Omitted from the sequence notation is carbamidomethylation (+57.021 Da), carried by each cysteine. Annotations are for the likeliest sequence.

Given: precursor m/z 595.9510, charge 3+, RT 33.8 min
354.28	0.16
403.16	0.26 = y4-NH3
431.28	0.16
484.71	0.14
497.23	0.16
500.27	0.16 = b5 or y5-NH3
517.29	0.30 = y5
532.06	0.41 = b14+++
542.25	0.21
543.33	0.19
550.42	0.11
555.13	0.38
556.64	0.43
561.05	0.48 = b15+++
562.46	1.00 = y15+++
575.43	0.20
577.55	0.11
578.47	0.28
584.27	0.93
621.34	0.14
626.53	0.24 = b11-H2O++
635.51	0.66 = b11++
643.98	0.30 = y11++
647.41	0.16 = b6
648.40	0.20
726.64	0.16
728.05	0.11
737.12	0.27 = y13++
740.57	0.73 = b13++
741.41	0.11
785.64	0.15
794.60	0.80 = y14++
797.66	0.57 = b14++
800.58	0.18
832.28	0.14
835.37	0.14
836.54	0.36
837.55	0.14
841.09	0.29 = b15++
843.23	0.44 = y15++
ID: TPDGEFRDITHPINSS, probability 0.99
Theoretical neutral mass: 1784.8329 Da; Precursor error: -1.0 ppm; Backbone bonds with an ion: 9 of 15; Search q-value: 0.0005; Protein match: Putative septation protein SpoVG (spoVG, P28015); Precursor neutral mass: 1784.831 Da; Specificity: one end was not made by the enzyme

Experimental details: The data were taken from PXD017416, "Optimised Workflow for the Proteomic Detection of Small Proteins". Origin (species): Bacillus subtilis subsp. subtilis str. 168. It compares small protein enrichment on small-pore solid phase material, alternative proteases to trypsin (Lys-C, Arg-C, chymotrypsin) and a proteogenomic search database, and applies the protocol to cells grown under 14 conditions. The sample: strain: 168 trp+; material: cells (intracellular proteins); extract: Arg-C digest; method: LTQ Orbitrap Elite, CID. Protease for the digest: trypsin. Fragment ions were generated by CID. The fragment scans are low resolution (about ±0.5 m/z).